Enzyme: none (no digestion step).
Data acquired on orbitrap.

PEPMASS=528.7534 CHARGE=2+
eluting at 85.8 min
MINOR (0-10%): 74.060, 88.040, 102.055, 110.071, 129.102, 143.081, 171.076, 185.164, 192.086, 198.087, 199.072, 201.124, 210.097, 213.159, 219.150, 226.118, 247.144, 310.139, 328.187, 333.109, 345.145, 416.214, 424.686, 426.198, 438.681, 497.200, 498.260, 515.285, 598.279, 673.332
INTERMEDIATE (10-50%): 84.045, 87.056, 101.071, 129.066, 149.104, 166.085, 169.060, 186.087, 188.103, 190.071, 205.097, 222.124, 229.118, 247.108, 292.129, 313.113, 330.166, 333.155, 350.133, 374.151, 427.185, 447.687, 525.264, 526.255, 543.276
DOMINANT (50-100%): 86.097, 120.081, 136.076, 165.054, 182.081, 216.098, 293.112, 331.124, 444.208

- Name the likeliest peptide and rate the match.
  - NTDLVFGQY (near certain)

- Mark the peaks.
  y1 = 182.08, y2 = 310.14, b2 = 216.10, b3 = 331.12, b4 = 444.21, b5 = 543.28, y2-H2O = 292.13, y2-NH3 = 293.11, y3-NH3 = 350.13, y4-NH3 = 497.20, b2-H2O = 198.09, b2-NH3 = 199.07, b3-H2O = 313.11, b4-H2O = 426.20, b4-NH3 = 427.19, b5-H2O = 525.26, b5-NH3 = 526.26, a1 = 87.06, a2 = 188.10, a4 = 416.21, a5 = 515.29, internal LV-CO = 185.16, internal GQ = 186.09, internal DL-CO = 201.12, internal FG = 205.10, internal LV = 213.16, internal VF-CO = 219.15, internal DL = 229.12, internal VF = 247.14, internal DLV = 328.19, internal TDL = 330.17, internal FGQ = 333.16, immonium T = 74.06, immonium Q-NH3 = 84.05, immonium L/I = 86.10, immonium D = 88.04, immonium Q = 101.07, immonium F = 120.08, immonium Y = 136.08

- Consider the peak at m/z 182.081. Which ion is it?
  Identity of m/z 182.081: y1 - the last residue (Y), charge 1+.